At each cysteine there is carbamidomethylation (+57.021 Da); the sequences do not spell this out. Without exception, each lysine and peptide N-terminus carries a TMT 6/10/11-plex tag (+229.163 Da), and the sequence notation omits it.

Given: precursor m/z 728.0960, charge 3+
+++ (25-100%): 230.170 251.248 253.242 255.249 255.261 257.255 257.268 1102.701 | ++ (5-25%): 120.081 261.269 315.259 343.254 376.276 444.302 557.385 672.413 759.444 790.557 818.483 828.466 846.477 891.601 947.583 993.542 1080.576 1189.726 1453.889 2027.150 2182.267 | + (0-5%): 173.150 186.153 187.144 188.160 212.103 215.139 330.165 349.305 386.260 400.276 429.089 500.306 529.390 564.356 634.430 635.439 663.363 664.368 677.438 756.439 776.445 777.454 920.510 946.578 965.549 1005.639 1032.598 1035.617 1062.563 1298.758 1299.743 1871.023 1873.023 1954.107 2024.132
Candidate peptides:
1) LTLDSSFSPNTGKK (confidence 99%)
PTMs: only the fixed ones | Theoretical neutral mass: 2181.2614 Da | Precursor error: +2.2 ppm | Share of listed intensity explained: 35% | Bonds covered: 12 of 13 | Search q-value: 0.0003 | Protein's organism: Cyprinodon variegatus | Neutral mass: 2181.266 Da | Stretches of unproven order: G12-K13
Labelled peaks:
| m/z | ion |
|---|---|
| 120.081 | Imm-F |
| 230.170 | intact tag |
| 315.259 | a1 |
| 330.165 | TLD internal |
| 343.254 | b1 |
| 376.276 | y1 |
| 444.302 | b2 |
| 529.390 | a3 |
| 557.385 | b3 |
| 672.413 | b4 |
| 759.444 | b5 |
| 790.557 | y3 |
| 818.483 | a6 |
| 828.466 | b6-H2O |
| 846.477 | b6 |
| 891.601 | y4 |
| 920.510 | y13 2+ |
| 965.549 | a7 |
| 993.542 | b7 |
| 1005.639 | y5 |
| 1062.563 | b8-H2O |
| 1080.576 | b8 |
| 1102.701 | y6 |
| 1189.726 | y7 |
| 2182.267 | precursor |
Probably co-isolated: GVNYIISTK, charge 2, m/z 726.95; its peaks: b2 386.260, b3 500.306, y3 564.356, b4 663.363, y4 677.438, b5 776.445

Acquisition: The sample under study is from Cyprinodon variegatus. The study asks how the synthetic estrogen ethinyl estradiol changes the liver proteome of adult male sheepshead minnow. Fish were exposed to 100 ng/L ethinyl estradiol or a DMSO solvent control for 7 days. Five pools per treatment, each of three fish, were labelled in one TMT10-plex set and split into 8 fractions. Sample conditions: run type: fraction series; material: liver; sex: male; TMT mix: 5 ethinyl estradiol 100 ng/L pools and 5 solvent control (DMSO) pools; time: 7 days exposure. Protease: trypsin. Spectrometer: LTQ Orbitrap Elite.